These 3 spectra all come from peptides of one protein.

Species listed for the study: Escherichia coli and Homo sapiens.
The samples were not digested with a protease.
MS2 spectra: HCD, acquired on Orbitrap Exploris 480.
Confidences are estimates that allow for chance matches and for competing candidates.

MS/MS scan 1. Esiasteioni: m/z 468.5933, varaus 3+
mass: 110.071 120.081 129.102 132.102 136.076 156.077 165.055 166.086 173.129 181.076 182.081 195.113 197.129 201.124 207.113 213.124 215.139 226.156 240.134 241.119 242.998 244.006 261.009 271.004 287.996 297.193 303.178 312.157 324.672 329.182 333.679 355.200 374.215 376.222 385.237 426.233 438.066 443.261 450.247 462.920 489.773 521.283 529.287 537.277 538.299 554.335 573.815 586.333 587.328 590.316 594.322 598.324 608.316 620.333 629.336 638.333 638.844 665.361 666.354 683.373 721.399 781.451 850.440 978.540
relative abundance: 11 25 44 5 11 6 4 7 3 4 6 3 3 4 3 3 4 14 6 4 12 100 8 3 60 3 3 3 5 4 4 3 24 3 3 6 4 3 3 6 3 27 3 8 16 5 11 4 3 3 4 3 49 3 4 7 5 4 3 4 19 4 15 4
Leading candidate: KEAPKELSFGARA
Match confidence: high, 99%
Peaks accounted for:
  374.215 y(4)
  521.283 y(5)
  608.316 y(6)
  721.399 y(7)
  850.440 y(8)
  978.540 y(9)
  489.773 y(9)^2
  538.299 y(10)^2
  573.815 y(11)^2
  638.333 y(12)^2
  329.182 b(3)
  426.233 b(4)
  554.335 b(5)
  683.373 b(6)
  529.287 y(10)-H2O^2
  629.336 y(12)-H2O^2
  240.134 b(2)-H2O
  241.119 b(2)-NH3
  312.157 b(3)-NH3
  665.361 b(6)-H2O
  666.354 b(6)-NH3
  333.679 b(6)-NH3^2
  462.920 prec-NH3^3
  173.129 LS-CO internal
  201.124 LS internal
  226.156 PK internal
  297.193 APK internal
  355.200 PKE internal
  120.081 imm. F

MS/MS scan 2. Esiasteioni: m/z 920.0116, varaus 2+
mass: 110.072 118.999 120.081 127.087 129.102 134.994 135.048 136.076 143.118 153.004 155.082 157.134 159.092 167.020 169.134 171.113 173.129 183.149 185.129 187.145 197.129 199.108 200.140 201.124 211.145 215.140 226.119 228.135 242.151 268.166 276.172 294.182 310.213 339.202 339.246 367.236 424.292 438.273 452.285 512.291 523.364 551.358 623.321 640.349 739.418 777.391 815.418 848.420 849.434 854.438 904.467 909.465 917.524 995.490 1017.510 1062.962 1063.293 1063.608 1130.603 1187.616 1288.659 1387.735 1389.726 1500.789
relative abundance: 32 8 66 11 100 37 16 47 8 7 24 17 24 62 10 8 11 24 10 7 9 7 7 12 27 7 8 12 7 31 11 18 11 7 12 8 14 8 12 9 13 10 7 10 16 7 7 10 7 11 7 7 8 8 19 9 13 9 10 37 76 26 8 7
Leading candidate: ALGPLVTGLYDVQAFKF
Match confidence: fairly high, 90%
Peaks accounted for:
  294.182 y(2)
  512.291 y(4)
  640.349 y(5)
  739.418 y(6)
  854.438 y(7)
  1017.510 y(8)
  1130.603 y(9)
  1187.616 y(10)
  1288.659 y(11)
  1387.735 y(12)
  1500.789 y(13)
  185.129 b(2)
  242.151 b(3)
  339.202 b(4)
  452.285 b(5)
  551.358 b(6)
  276.172 y(2)-H2O
  623.321 y(5)-NH3
  157.134 a(2)
  424.292 a(5)
  523.364 a(6)
  268.166 LGP internal
  310.213 PLV internal
  367.236 GPLV internal
  120.081 imm. F
  136.076 imm. Y

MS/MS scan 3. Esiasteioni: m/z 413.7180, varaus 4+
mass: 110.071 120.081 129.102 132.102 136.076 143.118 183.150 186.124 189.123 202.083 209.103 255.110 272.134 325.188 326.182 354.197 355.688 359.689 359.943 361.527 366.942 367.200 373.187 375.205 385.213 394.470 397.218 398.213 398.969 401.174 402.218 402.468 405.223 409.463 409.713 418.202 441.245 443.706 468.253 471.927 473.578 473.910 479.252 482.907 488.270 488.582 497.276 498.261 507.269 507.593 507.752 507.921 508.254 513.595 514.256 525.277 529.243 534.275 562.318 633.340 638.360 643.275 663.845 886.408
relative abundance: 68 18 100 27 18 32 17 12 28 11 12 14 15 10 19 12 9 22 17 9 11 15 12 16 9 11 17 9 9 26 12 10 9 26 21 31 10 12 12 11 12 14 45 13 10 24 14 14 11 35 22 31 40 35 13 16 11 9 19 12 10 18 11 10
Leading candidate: DREQGGKDKLQAHGI
Match confidence: high, 99%
Peaks accounted for:
  132.102 y(1)
  189.123 y(2)
  326.182 y(3)
  397.218 y(4)
  525.277 y(5)
  638.360 y(6)
  441.245 y(8)^2
  562.318 y(11)^2
  375.205 y(11)^3
  272.134 b(2)
  401.174 b(3)
  529.243 b(4)
  643.275 b(6)
  886.408 b(8)
  443.706 b(8)^2
  507.752 b(9)^2
  663.845 b(12)^2
  488.582 b(13)^3
  507.593 b(14)^3
  508.254 y(5)-NH3
  255.110 b(2)-NH3
  373.187 a(3)
  409.463 prec-NH3^4
  186.124 GK internal
  209.103 AH internal
  110.071 imm. H
  409.713 prec-NH3^4 13C

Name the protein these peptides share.
Uridine 5'-monophosphate synthase (UMPS, P11172, Homo sapiens).

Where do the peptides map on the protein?
ALGPLVTGLYDVQAFKF (7-23), DREQGGKDKLQAHGI (154-168), KEAPKELSFGARA (219-231).

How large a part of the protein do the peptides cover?
45 of 480 residues covered (9%).